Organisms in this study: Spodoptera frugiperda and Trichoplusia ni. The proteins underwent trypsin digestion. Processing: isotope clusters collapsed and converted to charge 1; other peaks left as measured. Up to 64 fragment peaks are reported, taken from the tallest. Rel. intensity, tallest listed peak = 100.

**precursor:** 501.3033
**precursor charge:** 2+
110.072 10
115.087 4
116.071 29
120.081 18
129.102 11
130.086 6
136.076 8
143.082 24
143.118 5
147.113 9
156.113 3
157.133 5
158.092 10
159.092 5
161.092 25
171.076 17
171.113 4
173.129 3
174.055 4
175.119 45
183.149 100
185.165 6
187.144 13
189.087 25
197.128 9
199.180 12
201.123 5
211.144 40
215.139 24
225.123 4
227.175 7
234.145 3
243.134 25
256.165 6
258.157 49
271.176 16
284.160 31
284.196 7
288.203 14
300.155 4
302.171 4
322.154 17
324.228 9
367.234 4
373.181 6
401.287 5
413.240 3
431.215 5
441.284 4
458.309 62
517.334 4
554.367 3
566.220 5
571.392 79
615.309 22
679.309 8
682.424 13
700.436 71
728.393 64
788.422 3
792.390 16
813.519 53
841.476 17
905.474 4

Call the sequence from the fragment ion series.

In neutral form, the 2+ precursor at m/z 501.3033 has a mass of 1000.592 Da.

From a start of water plus a proton (19.018), the y ions read from the C-terminal end:
y1 175.119: +156.101 = R
y2 288.203: +113.084 = L/I
y3 401.287: +113.084 = L/I
y4 458.309: +57.022 = G
y5 571.392: +113.083 = L/I
y6 700.436: +129.044 = E
y7 813.519: +113.083 = L/I
Taking the last y ion from MH+ leaves 188.08 = a gap that could be G + M, or S + T

Start at 1.007 (a proton) and follow the b series from the N-terminus:
b2 189.087: +188.080 = a gap that could be G + M, or S + T
b3 302.171: +113.084 = L/I
b4 431.215: +129.044 = E

These singly charged ions give only part of the sequence: [188.080]LELGLLR. L is written for L/I.

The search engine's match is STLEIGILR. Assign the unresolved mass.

- ST: calculated 188.080, observed 188.080
Calculated mass 1000.592 Da; observed 1000.592 Da.

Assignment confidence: 0.99
Identified fragments: internal IG-CO at 143.118; y1-NH3 at 158.092; a2 at 161.092; b2-H2O at 171.076; internal IG at 171.113; y1 at 175.119; internal TL-CO at 187.144; b2 at 189.087; internal TL-H2O at 197.128; internal IL-CO at 199.180; internal TL at 215.139; internal LE-H2O at 225.123; internal IL at 227.175; internal LE at 243.134; y2-NH3 at 271.176; b3-H2O at 284.160; internal IGI at 284.196; y2 at 288.203; internal EIG at 300.155; b3 at 302.171; y3 at 401.287; internal LEIG at 413.240; b4 at 431.215; y4-NH3 at 441.284; y4 at 458.309; y5-NH3 at 554.367; y5 at 571.392; y6-H2O at 682.424; y6 at 700.436; y7 at 813.519